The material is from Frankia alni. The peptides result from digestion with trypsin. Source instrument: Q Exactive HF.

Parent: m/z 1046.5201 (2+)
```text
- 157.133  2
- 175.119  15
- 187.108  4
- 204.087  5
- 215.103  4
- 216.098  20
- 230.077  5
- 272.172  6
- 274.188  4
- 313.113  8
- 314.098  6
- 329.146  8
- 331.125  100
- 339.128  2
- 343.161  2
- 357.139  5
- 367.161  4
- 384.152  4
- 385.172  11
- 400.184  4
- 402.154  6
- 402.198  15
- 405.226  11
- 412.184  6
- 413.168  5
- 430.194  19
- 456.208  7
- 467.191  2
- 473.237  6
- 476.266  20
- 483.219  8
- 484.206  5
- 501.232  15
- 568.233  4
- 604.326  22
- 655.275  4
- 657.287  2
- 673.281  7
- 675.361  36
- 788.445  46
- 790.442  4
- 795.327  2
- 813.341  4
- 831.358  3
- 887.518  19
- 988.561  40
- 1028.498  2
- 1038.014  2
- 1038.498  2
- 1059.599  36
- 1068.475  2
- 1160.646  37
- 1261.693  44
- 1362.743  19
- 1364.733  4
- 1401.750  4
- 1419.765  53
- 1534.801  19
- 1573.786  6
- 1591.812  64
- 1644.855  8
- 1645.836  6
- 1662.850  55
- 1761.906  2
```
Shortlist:
* TNDVAGDGTTTATVLAQAMVR - very high
Elemental formula: C85H146N26O33S
Calculated monoisotopic mass: 2091.0266 Da
Share of listed intensity explained: 90%
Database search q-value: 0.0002
Observed mass: 2091.026 Da
Order taken from the database: T1-N2
Explained peaks: 175.119: y1, 187.108: internal-DV-CO, 215.103: internal-DV, 216.098: b2, 230.077: internal-ND, 274.188: y2, 313.113: b3-H2O, 314.098: b3-NH3, 329.146: internal-NDV, 331.125: b3, 343.161: internal-DVAG, 400.184: internal-NDVA, 402.198: a4, 405.226: y3, 412.184: b4-H2O, 413.168: b4-NH3, 430.194: b4, 473.237: a5, 476.266: y4, 483.219: b5-H2O, 484.206: b5-NH3, 501.232: b5, 604.326: y5, 655.275: b7-H2O, 673.281: b7, 675.361: y6, 788.445: y7, 813.341: b9-H2O, 887.518: y8, 988.561: y9, 1038.014: precursor-NH3 2+, 1059.599: y10, 1160.646: y11, 1261.693: y12, 1362.743: y13, 1401.750: y14-H2O, 1419.765: y14, 1534.801: y15, 1591.812: y16, 1645.836: y17-NH3, 1662.850: y17, 1761.906: y18